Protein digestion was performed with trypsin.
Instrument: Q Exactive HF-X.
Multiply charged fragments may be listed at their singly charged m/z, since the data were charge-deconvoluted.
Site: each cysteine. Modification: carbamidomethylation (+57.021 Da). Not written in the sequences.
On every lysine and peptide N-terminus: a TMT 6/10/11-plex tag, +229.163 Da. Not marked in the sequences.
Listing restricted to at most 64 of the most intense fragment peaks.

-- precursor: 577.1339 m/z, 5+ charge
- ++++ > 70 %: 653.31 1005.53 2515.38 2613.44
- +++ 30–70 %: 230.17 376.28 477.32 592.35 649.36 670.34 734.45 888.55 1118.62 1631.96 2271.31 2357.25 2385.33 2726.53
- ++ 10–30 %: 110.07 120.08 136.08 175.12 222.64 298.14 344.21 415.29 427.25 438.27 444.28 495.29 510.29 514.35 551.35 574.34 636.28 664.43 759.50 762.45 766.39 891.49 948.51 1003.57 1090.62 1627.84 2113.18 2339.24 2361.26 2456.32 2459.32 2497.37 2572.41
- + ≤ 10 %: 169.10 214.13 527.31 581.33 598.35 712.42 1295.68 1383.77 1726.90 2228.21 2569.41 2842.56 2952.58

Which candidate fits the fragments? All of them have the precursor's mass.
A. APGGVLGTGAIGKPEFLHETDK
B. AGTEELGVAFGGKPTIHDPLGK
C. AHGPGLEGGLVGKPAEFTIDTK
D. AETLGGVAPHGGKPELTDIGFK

Answer: C (AHGPGLEGGLVGKPAEFTIDTK). b and y ions that find a matching peak: 4 for A, 1 for B, 11 for C and 1 for D.

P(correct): 99%
Matched peaks: 110.07 = imm. H, 120.08 = imm. F, 230.17 = tag ion, 298.14 = int(PAE), 344.21 = y(4)-18^2, 376.28 = y(1), 438.27 = b(2), 477.32 = y(2), 495.29 = b(3), 514.35 = int(VGK), 574.34 = y(3)-18, 649.36 = b(5), 734.45 = a(6), 762.45 = b(6), 891.49 = b(7), 948.51 = b(8), 1005.53 = b(9), 1090.62 = a(10), 1118.62 = b(10), 1631.96 = b(13)